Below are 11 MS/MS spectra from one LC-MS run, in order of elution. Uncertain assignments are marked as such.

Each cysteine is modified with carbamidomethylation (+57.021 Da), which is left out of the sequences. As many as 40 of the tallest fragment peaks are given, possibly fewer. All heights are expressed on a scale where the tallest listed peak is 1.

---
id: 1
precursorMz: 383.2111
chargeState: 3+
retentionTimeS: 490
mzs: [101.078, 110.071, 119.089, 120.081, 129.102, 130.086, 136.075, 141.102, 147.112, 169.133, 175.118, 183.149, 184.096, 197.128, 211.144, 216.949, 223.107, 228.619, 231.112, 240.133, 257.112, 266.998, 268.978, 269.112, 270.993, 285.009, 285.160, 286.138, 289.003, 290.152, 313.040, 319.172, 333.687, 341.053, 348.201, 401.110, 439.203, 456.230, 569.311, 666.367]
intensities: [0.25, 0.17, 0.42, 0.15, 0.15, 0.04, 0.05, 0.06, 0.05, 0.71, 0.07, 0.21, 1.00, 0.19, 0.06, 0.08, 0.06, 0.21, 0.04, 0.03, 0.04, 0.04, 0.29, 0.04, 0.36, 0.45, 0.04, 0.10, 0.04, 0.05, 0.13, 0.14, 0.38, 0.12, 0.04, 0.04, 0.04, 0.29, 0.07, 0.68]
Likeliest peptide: GK[Succinyl]PVPIHGSR
Match confidence: secure, 99%
Monoisotopic mass: 1146.6146 Da; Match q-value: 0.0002; Measured neutral mass: 1146.611 Da
What each peak is: 175.118 is y1; 319.172 is y3; 456.230 is y4; 228.619 is y4 2+; 569.311 is y5; 285.160 is y5 2+; 666.367 is y6; 333.687 is y6 2+; 286.138 is b2; 439.203 is y4-NH3; 269.112 is b2-NH3; 348.201 is internal PIH; 110.071 is imm(H)

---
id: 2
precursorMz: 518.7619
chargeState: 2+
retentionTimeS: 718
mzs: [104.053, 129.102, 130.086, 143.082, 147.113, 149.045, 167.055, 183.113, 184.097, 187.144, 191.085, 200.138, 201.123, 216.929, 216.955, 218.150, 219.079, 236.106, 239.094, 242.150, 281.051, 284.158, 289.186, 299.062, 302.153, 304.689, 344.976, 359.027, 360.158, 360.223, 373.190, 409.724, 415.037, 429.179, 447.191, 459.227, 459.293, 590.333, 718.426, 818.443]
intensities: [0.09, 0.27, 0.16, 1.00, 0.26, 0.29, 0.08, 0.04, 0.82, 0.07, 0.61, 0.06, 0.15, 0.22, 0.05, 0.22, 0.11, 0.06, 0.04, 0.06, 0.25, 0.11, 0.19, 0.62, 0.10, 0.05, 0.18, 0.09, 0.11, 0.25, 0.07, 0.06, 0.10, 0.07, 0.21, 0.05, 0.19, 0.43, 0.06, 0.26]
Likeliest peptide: SMK[Succinyl]MVAAAK
Match confidence: secure, 99%
Monoisotopic mass: 1035.5093 Da; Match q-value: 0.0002; Measured neutral mass: 1035.509 Da
What each peak is: 147.113 is y1; 218.150 is y2; 289.186 is y3; 360.223 is y4; 459.293 is y5; 590.333 is y6; 818.443 is y7; 409.724 is y7 2+; 219.079 is b2; 447.191 is b3; 129.102 is y1-H2O; 130.086 is y1-NH3; 200.138 is y2-H2O; 201.123 is y2-NH3; 429.179 is b3-H2O; 191.085 is a2; 143.082 is internal AA; 242.150 is internal VAA; 302.153 is internal MVA; 360.158 is internal MK[Succinyl]; 373.190 is internal MVAA; 459.227 is internal K[Succinyl]MV; 104.053 is imm(M)

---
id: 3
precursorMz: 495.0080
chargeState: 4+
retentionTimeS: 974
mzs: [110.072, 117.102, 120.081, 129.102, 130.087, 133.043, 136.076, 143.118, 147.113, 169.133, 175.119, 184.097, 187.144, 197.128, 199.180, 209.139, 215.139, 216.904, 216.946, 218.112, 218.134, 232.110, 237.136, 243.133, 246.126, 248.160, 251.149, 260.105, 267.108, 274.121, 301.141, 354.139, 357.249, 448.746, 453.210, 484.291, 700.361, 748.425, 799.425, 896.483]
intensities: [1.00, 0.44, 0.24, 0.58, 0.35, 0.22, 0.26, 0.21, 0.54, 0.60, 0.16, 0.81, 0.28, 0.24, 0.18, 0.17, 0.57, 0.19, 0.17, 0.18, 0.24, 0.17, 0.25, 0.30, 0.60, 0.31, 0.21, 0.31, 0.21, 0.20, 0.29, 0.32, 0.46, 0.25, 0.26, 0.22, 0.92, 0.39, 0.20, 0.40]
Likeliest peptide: VCLLHEK[Succinyl]TPVSEHVTK
Match confidence: probable, 90%
Monoisotopic mass: 1976.0037 Da; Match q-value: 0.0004; Measured neutral mass: 1976.003 Da
What each peak is: 147.113 is y1; 248.160 is y2; 484.291 is y4; 700.361 is y6; 799.425 is y7; 896.483 is y8; 448.746 is y8 2+; 260.105 is b2; 129.102 is y1-H2O; 130.087 is y1-NH3; 232.110 is a2; 354.139 is internal SEH; 453.210 is internal VSEH; 110.072 is imm(H); 133.043 is imm(C(cam))

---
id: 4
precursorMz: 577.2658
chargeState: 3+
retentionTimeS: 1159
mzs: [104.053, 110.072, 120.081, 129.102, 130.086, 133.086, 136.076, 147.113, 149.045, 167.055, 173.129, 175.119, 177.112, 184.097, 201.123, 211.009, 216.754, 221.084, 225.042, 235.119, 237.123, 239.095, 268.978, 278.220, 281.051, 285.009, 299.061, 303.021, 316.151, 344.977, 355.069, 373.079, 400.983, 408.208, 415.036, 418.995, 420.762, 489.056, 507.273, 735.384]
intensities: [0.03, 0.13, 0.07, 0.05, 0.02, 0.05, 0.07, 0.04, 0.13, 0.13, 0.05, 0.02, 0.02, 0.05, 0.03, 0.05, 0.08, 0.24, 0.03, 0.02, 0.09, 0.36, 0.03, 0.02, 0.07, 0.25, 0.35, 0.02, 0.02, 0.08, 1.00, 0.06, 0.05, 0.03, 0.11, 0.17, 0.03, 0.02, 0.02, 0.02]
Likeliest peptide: MVK[Succinyl]GM[Oxidation]GGAM[Oxidation]DLVSSSK
Match confidence: uncertain, 45%
Close rivals: M[Oxidation]VK[Succinyl]GMGGAM[Oxidation]DLVSSSK, outside chance, 30%; M[Oxidation]VK[Succinyl]GM[Oxidation]GGAMDLVSSSK, outside chance, 15%
Measured neutral mass: 1728.776 Da
What each peak is under the best match: 147.113 is y1; 408.208 is y4; 507.273 is y5; 735.384 is y7; 129.102 is y1-H2O; 130.086 is y1-NH3; 104.053 is imm(M)

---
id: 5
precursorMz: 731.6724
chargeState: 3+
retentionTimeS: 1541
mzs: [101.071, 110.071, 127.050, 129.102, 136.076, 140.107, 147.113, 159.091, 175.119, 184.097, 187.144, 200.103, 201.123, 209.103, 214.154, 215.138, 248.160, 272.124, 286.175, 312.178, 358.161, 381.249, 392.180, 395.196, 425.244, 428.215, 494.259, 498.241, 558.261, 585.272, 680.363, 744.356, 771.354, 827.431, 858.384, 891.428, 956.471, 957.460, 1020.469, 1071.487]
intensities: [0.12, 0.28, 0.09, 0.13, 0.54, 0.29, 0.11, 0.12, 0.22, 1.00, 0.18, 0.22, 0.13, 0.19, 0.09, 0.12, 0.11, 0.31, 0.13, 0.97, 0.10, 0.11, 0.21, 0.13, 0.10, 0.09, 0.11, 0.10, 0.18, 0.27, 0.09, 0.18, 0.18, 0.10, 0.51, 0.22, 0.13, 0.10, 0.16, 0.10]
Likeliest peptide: GDVYK[Succinyl]AQIM[Oxidation]NVSWSADHR
Match confidence: secure, 99%
Monoisotopic mass: 2191.9957 Da; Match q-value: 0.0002; Measured neutral mass: 2191.995 Da
What each peak is: 175.119 is y1; 312.178 is y2; 498.241 is y4; 585.272 is y5; 771.354 is y6; 858.384 is y7; 957.460 is y8; 1071.487 is y9; 272.124 is b3; 200.103 is internal AQ; 392.180 is internal YK[Succinyl]; 428.215 is internal K[Succinyl]AQ; 101.071 is imm(Q); 110.071 is imm(H); 136.076 is imm(Y); 159.091 is imm(W)

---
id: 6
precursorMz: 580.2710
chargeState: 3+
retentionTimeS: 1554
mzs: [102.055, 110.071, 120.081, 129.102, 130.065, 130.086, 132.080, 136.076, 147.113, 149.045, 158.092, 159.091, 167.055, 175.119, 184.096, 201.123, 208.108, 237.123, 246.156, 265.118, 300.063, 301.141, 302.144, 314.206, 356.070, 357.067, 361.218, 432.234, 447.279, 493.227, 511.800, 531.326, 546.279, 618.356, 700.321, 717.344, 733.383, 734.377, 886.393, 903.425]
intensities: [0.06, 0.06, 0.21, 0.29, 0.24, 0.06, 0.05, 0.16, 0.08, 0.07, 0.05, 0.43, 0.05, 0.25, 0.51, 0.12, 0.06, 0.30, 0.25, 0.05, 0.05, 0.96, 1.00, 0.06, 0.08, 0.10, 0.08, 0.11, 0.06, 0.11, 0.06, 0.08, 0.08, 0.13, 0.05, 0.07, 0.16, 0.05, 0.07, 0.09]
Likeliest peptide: K[Succinyl]MM[Oxidation]ADEALDSGLVSR
Match confidence: uncertain, 45%
Close rivals: K[Succinyl]M[Oxidation]MADEALDSGLVSR, uncertain, 40%
Measured neutral mass: 1737.791 Da
What each peak is under the best match: 175.119 is y1; 361.218 is y3; 531.326 is y5; 618.356 is y6; 733.383 is y7; 158.092 is y1-NH3; 201.123 is a1; 102.055 is imm(E)

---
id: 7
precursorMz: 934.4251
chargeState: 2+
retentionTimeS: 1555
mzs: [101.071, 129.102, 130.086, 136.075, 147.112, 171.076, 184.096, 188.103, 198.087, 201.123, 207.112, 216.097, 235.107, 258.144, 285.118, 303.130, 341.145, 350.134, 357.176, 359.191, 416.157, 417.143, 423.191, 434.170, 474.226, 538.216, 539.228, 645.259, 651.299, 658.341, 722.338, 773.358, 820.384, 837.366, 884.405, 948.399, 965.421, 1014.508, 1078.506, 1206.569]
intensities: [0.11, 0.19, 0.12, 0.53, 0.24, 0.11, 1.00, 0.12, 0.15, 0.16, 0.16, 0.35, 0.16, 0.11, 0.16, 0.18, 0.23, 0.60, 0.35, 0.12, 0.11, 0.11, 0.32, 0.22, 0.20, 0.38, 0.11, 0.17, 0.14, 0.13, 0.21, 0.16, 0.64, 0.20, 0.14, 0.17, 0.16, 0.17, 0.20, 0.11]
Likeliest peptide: QSSMK[Succinyl]QIQDAIDM[Oxidation]EK
Match confidence: secure, 99%
Monoisotopic mass: 1866.8339 Da; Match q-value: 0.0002; Measured neutral mass: 1866.836 Da
What each peak is: 147.112 is y1; 423.191 is y3; 538.216 is y4; 651.299 is y5; 722.338 is y6; 837.366 is y7; 965.421 is y8; 1078.506 is y9; 1206.569 is y10; 216.097 is b2; 303.130 is b3; 434.170 is b4; 129.102 is y1-H2O; 130.086 is y1-NH3; 258.144 is y2-H2O; 359.191 is y3-CH4SO; 658.341 is y6-CH4SO; 948.399 is y8-NH3; 1014.508 is y9-CH4SO; 198.087 is b2-H2O; 285.118 is b3-H2O; 416.157 is b4-H2O; 417.143 is b4-NH3; 645.259 is b5-NH3; 101.071 is a1; 188.103 is a2; 357.176 is internal K[Succinyl]Q

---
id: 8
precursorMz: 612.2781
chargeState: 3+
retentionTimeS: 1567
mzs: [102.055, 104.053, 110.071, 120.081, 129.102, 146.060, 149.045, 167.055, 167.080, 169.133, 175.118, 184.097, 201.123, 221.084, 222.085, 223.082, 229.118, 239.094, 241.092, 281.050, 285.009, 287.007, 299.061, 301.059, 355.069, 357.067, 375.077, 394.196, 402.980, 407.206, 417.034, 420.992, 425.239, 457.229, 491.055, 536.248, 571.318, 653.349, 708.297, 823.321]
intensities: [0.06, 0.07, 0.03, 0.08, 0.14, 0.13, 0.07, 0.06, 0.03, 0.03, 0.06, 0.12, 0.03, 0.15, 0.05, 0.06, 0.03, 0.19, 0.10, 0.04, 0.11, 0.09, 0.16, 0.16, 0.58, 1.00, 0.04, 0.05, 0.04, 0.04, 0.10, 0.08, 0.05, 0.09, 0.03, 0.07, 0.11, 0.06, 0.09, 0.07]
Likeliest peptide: VEK[Succinyl]PVVEMDGDEMTR
Match confidence: probable, 90%
Monoisotopic mass: 1833.8125 Da; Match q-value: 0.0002; Measured neutral mass: 1833.812 Da
What each peak is: 175.118 is y1; 407.206 is y3; 536.248 is y4; 708.297 is y6; 823.321 is y7; 229.118 is b2; 457.229 is b3; 653.349 is b5; 201.123 is a2; 102.055 is imm(E); 104.053 is imm(M)

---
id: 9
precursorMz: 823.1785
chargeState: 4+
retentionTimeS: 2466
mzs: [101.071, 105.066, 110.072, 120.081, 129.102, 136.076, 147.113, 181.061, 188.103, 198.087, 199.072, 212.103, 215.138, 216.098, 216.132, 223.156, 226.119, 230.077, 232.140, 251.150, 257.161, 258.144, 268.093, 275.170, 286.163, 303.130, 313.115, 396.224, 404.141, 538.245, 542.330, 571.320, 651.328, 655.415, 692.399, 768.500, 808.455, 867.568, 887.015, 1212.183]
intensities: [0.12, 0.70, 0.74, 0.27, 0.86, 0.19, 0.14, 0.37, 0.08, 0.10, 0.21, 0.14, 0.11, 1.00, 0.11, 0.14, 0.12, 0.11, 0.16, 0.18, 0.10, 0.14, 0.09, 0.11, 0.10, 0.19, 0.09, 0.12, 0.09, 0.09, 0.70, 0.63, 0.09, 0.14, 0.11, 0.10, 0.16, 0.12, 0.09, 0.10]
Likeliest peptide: SQSSNDTFPTAMHIAAAVEVHK[Succinyl]VLLPGLQK
Match confidence: probable, 90%
Monoisotopic mass: 3288.6813 Da; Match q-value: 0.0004; Measured neutral mass: 3288.685 Da
What each peak is: 147.113 is y1; 275.170 is y2; 542.330 is y5; 655.415 is y6; 768.500 is y7; 867.568 is y8; 887.015 is y16 2+; 1212.183 is y22 2+; 808.455 is y22 3+; 216.098 is b2; 303.130 is b3; 129.102 is y1-H2O; 257.161 is y2-H2O; 258.144 is y2-NH3; 198.087 is b2-H2O; 199.072 is b2-NH3; 188.103 is a2; 223.156 is internal HI-CO; 230.077 is internal ND; 251.150 is internal HI; 396.224 is internal PGLQ; 404.141 is internal SSND; 538.245 is internal PTAMH; 651.328 is internal PTAMHI; 101.071 is imm(Q); 110.072 is imm(H); 120.081 is imm(F)

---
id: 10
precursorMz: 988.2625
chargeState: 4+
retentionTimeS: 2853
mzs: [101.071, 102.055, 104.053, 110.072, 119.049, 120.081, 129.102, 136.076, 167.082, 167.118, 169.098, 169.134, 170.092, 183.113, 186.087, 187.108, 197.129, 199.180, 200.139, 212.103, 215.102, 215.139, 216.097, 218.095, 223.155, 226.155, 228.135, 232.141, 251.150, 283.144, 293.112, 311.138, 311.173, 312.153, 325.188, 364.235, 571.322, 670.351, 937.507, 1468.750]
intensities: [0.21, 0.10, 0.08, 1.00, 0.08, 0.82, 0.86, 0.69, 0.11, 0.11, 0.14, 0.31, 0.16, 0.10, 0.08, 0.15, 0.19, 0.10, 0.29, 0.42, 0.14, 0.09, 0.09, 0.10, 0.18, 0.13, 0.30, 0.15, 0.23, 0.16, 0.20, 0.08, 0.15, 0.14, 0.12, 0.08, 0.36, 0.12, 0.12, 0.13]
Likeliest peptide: VDPVNFK[Succinyl]LLSHCLLVTLASHHPADFTPAVHASLDK
Match confidence: uncertain, 60%
Measured neutral mass: 3949.021 Da
What each peak is: 670.351 is y6; 937.507 is y9; 1468.750 is y14; 215.102 is b2; 312.153 is b3; 129.102 is y1-H2O; 187.108 is a2; 311.173 is internal PVN; 110.072 is imm(H); 120.081 is imm(F)

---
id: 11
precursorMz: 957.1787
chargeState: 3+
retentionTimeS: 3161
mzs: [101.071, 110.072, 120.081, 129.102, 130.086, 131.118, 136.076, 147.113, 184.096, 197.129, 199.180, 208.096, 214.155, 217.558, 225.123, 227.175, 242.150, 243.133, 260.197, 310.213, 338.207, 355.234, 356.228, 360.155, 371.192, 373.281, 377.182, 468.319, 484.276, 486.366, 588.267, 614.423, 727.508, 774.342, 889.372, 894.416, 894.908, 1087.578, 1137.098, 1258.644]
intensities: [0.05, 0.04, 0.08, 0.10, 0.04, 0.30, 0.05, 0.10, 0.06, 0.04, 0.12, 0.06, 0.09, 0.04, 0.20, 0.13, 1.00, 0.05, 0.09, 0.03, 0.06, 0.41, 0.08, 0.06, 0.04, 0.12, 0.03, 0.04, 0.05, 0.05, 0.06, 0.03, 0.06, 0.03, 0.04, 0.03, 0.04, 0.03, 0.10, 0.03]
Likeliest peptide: LQLLEPFDKWDGK[Succinyl]DLEDLQILIK
Match confidence: uncertain, 60%
Close rivals: LQLLEPFDK[Succinyl]WDGKDLEDLQILIK, outside chance, 30%
Measured neutral mass: 2868.514 Da
What each peak is under the best match: 147.113 is y1; 260.197 is y2; 373.281 is y3; 486.366 is y4; 614.423 is y5; 727.508 is y6; 1137.098 is y18 2+; 242.150 is b2; 355.234 is b3; 468.319 is b4; 129.102 is y1-H2O; 130.086 is y1-NH3; 225.123 is b2-NH3; 338.207 is b3-NH3; 214.155 is a2; 199.180 is internal LL-CO; 227.175 is internal LL; 243.133 is internal LE; 360.155 is internal PFD; 484.276 is internal QLLE; 101.071 is imm(Q); 120.081 is imm(F)

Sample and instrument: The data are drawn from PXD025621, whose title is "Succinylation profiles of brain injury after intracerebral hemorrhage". Sample organism: Mus musculus. Conditions of this sample: strain: C57BL/6; material: brain tissue; treatment: sham (saline injection); time: 3 days after surgery; extract: succinyllysine-enriched peptides. Protein cleavage by trypsin. For these measurements the instrument was Q Exactive HF and fragmentation was done by HCD.